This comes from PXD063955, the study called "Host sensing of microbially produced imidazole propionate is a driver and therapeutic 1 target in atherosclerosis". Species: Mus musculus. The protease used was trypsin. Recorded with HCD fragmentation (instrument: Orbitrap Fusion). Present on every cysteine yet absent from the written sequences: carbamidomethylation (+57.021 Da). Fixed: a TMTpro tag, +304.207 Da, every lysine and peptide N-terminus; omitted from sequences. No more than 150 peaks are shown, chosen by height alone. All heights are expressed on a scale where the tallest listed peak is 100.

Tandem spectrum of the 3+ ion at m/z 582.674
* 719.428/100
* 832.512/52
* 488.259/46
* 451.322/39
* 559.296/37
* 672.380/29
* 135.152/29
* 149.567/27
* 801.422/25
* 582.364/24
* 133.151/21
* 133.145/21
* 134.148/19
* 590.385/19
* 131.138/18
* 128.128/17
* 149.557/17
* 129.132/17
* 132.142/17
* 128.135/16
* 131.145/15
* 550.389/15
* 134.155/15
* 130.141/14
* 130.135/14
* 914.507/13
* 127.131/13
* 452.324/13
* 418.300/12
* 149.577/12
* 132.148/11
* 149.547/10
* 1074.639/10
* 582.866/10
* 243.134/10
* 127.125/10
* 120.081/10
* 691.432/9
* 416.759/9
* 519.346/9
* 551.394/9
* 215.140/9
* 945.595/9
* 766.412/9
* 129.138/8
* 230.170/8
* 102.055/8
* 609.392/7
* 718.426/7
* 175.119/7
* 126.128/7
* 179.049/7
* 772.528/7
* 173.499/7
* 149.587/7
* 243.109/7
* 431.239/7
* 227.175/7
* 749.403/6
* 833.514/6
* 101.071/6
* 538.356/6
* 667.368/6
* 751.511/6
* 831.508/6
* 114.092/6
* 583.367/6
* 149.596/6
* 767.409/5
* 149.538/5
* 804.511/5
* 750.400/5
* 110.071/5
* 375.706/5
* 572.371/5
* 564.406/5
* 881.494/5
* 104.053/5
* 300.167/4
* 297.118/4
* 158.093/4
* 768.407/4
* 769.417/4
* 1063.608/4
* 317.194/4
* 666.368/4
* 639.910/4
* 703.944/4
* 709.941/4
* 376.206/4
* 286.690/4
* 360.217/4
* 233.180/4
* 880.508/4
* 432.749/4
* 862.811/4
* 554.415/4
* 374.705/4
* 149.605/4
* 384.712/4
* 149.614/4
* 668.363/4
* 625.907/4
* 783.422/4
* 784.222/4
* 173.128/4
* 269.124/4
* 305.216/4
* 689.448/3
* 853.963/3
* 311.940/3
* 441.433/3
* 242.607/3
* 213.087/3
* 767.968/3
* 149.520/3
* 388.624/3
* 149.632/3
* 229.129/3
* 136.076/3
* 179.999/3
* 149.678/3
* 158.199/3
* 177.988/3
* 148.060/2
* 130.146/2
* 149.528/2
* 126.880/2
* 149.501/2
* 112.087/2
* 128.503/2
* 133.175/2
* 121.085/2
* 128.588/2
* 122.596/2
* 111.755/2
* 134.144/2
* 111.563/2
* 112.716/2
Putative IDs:
1. LTAEILELAGNAAR, probability 99%
Formula: C70[13C]7H133N19[15N]2O24
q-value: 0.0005
Neutral mass: 1745.000 Da
Specificity: one end was not made by the enzyme
Stretches of unproven order: none
Peak identities:
* 175.119 = y(1)
* 317.194 = y(3)
* 431.239 = y(4)
* 488.259 = y(5)
* 559.296 = y(6)
* 672.380 = y(7)
* 801.422 = y(8)
* 914.507 = y(9)
* 418.300 = b(1)
* 519.346 = b(2)
* 590.385 = b(3)
* 719.428 = b(4)
* 832.512 = b(5)
* 945.595 = b(6)
* 1074.639 = b(7)
* 158.093 = y(1)-NH3
* 229.129 = y(2)-NH3
* 300.167 = y(3)-NH3
* 572.371 = b(3)-H2O
* 691.432 = a(4)
* 804.511 = a(5)
* 215.140 = EI-CO internal
* 227.175 = IL internal
* 243.109 = AGN internal
* 243.134 = EI internal
* 102.055 = imm(E)
* 112.087 = imm(R-NH3)
* 305.216 = intact tag
* 126.128 = tag reporter
* 127.125 = tag reporter
* 127.131 = tag reporter
* 128.128 = tag reporter
* 128.135 = tag reporter
* 129.132 = tag reporter
* 129.138 = tag reporter
* 130.135 = tag reporter
* 130.141 = tag reporter
* 130.146 = tag reporter
* 131.138 = tag reporter
* 131.145 = tag reporter
* 132.142 = tag reporter
* 132.148 = tag reporter
* 133.145 = tag reporter
* 133.151 = tag reporter
* 134.144 = tag reporter
* 134.148 = tag reporter
* 134.155 = tag reporter
* 135.152 = tag reporter
* 833.514 = b(5) iso1